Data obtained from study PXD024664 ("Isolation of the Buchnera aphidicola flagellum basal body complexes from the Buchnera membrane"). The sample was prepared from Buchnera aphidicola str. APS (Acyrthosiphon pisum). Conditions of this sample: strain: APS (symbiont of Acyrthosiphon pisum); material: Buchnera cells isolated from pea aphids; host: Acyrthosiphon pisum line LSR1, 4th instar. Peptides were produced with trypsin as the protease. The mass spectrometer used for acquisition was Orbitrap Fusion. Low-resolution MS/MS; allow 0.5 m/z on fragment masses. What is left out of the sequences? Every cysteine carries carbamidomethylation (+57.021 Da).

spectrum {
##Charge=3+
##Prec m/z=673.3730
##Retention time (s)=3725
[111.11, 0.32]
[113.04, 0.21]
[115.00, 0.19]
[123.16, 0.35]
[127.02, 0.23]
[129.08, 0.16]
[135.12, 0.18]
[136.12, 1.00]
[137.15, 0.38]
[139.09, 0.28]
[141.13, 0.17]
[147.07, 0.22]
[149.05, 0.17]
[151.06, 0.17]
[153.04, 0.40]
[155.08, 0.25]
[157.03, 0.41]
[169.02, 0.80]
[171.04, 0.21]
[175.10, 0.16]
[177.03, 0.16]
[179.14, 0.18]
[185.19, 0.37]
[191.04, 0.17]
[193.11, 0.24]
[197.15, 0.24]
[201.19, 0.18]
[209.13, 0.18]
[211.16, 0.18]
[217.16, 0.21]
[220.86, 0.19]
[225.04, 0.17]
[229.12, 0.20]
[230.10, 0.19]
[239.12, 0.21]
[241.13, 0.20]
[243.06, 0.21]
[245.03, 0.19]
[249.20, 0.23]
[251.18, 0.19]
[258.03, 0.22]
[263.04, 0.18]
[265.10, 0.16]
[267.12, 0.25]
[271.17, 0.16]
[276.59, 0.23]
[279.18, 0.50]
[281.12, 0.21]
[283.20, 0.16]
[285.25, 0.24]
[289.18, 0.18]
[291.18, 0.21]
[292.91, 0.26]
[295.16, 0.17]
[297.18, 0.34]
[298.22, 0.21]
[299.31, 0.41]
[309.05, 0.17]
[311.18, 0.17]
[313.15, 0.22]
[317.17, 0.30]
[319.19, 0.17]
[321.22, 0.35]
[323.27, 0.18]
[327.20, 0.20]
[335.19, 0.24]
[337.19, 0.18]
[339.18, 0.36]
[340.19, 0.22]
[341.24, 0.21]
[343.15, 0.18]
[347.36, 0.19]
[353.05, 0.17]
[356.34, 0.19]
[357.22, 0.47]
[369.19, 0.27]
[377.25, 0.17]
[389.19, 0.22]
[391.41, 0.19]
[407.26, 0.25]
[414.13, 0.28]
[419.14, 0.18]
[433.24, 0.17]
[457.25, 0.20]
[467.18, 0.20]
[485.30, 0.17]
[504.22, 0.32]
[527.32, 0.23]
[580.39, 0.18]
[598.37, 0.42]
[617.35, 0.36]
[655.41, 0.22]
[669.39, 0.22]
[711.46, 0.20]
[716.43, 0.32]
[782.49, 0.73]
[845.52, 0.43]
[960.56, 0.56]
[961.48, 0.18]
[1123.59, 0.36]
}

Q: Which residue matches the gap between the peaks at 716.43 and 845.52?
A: The spacing of 129.09 matches glutamate (E), whose residue mass is 129.04.

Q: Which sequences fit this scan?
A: IATQIALALYDEVLDLEK 98%

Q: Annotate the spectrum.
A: 129.08 y1-H2O; 136.12 imm. Y; 147.07 y1; 157.03 a2; 185.19 b2; 389.19 y3; 504.22 y4; 527.32 b5; 580.39 b6-H2O; 598.37 b6; 617.35 y5; 711.46 b7; 716.43 y6; 782.49 b8; 845.52 y7; 960.56 y8; 961.48 y8 isotope; 1123.59 y9

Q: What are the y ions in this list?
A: y1, y3, y4, y5, y6, y7, y8 and y9.